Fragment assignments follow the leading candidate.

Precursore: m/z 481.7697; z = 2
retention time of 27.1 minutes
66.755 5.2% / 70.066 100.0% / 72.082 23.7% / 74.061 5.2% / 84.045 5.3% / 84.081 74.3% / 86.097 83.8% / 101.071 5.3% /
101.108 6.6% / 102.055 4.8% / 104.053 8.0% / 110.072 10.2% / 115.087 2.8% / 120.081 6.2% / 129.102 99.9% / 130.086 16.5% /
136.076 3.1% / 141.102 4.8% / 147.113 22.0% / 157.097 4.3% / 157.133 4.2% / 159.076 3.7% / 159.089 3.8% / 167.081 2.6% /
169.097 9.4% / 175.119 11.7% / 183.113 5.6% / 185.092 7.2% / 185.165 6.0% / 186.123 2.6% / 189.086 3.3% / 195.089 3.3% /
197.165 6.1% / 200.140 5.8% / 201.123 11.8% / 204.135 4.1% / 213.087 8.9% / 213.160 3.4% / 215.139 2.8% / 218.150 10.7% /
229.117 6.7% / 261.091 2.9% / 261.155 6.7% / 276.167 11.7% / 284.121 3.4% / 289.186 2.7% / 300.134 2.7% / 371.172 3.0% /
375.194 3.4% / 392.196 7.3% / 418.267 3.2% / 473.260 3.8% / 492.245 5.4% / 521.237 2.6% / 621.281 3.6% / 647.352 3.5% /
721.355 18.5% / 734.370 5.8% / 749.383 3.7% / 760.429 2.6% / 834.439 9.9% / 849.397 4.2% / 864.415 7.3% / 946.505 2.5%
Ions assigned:
y1 +K 147.113
y2 +G 204.135
y3 +G 261.155
y4 +M 392.196
y5 +E 521.237
y7 +SL 721.355
y8 +L 834.439
y1-H2O 129.102
y1-NH3 130.086
y2-H2O 186.123
a1 101.108
p-NH3++ 473.260
imm E-H2O 84.045
imm K-NH3 84.081
imm L/I 86.097
imm E 102.055
imm M 104.053
Possible sequences:
- KLSLEMGGK, 0.99
Molecular formula: C41H75N11O13S
Calculated monoisotopic mass: 961.5267 Da
Intensity explained: 51%
Cleavages seen: 7 of 8
Source protein: 2-aminomuconic semialdehyde dehydrogenase (MXAN_0921, Q1DDU1)
Location: 244-252
Protein's organism: Myxococcus xanthus
Precursor neutral mass: 961.525 Da

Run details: Biological source: Myxococcus xanthus DK 1622. Sample details: strain: DK1622 derivative. Digested with trypsin. Data were collected on Q Exactive.